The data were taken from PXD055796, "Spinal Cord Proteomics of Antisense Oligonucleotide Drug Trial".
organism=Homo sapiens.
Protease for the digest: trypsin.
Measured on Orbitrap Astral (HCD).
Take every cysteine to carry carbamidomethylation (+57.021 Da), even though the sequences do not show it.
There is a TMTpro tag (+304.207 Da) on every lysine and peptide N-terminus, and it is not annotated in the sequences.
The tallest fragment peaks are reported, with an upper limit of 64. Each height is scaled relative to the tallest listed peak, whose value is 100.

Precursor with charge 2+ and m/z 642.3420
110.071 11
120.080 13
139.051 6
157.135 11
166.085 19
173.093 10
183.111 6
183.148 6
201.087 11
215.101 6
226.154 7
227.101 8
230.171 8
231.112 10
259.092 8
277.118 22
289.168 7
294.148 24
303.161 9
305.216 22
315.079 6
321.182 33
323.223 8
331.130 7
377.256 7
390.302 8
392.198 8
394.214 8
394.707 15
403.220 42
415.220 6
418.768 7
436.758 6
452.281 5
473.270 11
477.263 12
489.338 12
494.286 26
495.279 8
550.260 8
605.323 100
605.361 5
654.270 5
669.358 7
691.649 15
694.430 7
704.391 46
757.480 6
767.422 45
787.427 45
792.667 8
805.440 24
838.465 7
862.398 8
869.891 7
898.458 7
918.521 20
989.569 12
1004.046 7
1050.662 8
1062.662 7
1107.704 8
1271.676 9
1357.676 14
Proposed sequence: DGQVTLAEF, 99%
Mods: only the fixed ones
Mass error: -2.7 ppm
Intensity explained: 38%
Bonds covered: 7 of 8
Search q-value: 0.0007
Protein match: Calcyphosin (CAPS, Q13938)
Residues: 240-248
Neutral mass: 1282.669 Da
Cleavage: one end was not made by the enzyme
Order taken from the database: D1-G2
Assignments: 120.080 -> Imm-F, 166.085 -> y1, 277.118 -> y2-H2O, 305.216 -> cleaved tag, 415.220 -> int TLAE, 477.263 -> b2, 605.323 -> b3, 704.391 -> b4, 787.427 -> b5-H2O, 805.440 -> b5, 918.521 -> b6, 989.569 -> b7